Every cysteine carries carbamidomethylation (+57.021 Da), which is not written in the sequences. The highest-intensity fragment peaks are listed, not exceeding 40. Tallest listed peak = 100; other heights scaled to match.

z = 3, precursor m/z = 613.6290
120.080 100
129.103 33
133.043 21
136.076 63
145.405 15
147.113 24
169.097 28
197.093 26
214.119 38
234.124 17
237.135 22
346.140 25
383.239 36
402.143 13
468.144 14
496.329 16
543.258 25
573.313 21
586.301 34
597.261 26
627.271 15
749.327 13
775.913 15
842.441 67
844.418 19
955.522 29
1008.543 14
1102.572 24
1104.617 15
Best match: VNFSECFICWIHVK (99%)
Mods: only the fixed ones
Chemical formula: C85H123N21O21S2
Calculated mass: 1837.8644 Da
Precursor error: +0.4 ppm
Explained intensity: 57%
Bond coverage: 7 of 13
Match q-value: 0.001
Neutral mass: 1837.865 Da
Ion assignments: imm F 120.080; y6 842.441; b2 214.119; y3 383.239; y1-H2O 129.103; y7 955.522; int. CWIH 597.261; b2-NH3 197.093; y1 147.113; y8 1102.572; int. HV 237.135; imm C(cam) 133.043; y4 496.329

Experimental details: Proteolytic enzyme: trypsin. The measurements were made on Q Exactive HF.